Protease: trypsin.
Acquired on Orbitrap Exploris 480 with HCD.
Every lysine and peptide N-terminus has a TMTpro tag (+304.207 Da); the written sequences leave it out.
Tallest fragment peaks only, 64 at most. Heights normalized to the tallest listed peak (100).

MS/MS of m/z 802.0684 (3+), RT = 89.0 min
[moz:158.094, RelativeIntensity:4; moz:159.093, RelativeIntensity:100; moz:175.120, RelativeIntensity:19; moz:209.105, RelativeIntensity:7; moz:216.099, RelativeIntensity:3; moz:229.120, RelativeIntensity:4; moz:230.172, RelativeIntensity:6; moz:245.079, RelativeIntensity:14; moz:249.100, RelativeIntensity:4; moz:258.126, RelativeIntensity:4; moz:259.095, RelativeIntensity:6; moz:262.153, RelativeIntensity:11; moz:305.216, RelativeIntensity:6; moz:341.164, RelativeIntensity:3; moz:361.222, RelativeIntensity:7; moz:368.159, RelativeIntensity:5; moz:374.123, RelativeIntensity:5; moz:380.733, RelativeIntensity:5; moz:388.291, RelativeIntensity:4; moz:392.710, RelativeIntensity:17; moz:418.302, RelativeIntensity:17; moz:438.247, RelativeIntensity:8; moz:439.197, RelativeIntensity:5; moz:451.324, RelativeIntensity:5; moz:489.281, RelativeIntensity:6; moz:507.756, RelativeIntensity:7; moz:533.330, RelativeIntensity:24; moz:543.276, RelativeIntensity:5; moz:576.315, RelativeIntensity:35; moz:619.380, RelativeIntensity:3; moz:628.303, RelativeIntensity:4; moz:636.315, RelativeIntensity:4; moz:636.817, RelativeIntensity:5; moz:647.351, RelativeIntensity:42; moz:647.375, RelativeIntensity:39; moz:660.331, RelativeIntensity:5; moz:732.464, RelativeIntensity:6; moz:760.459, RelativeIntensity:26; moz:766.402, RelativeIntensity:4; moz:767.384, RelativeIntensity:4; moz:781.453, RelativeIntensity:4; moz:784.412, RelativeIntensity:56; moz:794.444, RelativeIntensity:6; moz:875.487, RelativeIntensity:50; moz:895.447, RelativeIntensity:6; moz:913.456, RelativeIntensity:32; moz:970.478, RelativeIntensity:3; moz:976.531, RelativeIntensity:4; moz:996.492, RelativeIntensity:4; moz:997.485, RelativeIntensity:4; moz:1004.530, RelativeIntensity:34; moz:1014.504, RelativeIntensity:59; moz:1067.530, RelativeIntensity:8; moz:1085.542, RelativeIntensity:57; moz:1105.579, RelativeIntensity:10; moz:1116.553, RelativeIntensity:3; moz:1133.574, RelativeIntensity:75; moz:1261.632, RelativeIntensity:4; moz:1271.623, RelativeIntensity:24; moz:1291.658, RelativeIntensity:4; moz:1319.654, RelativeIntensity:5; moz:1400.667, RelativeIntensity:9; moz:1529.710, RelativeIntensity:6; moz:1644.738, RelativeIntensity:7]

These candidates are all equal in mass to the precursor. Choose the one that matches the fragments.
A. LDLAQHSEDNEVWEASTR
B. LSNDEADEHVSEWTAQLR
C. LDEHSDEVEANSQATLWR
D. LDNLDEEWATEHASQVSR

Choice D, LDNLDEEWATEHASQVSR. Number of matched b and y ions: 3 for A, 3 for B, 3 for C and 26 for D.

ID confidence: 99%
Peaks accounted for: 159.093 W immonium; 1133.574 b(7); 1014.504 y(9); 1085.542 y(10); 784.412 y(7); 875.487 b(5); 647.351 y(6); 647.375 b(3); 576.315 y(5); 1004.530 b(6); 913.456 y(8); 760.459 b(4); 1271.623 y(11); 533.330 b(2); 175.120 y(1); 392.710 y(7)^2+; 418.302 b(1); 245.079 internal DE; 262.153 y(2); 1105.579 a(7); 1400.667 y(12); 1067.530 y(10)-18; 361.222 y(3); 1644.738 y(14); 507.756 y(9)^2+; 209.105 internal HA; 732.464 a(4); 305.216 whole tag; 259.095 internal EE; 489.281 y(4); 895.447 y(8)-18; 1529.710 y(13); 1319.654 b(8); 374.123 internal DEE; 543.276 y(10)^2+; 368.159 internal TEH; 439.197 internal ATEH; 636.817 y(11)^2+ iso1; 636.315 y(11)^2+; 229.120 internal LD; 997.485 y(9)-17; 1291.658 a(8); 996.492 y(9)-18; 767.384 y(7)-17; 766.402 y(7)-18; 976.531 a(6); 258.126 internal WA; 158.094 y(1)-17; 1116.553 b(7)-17; 619.380 a(3); 216.099 internal SQ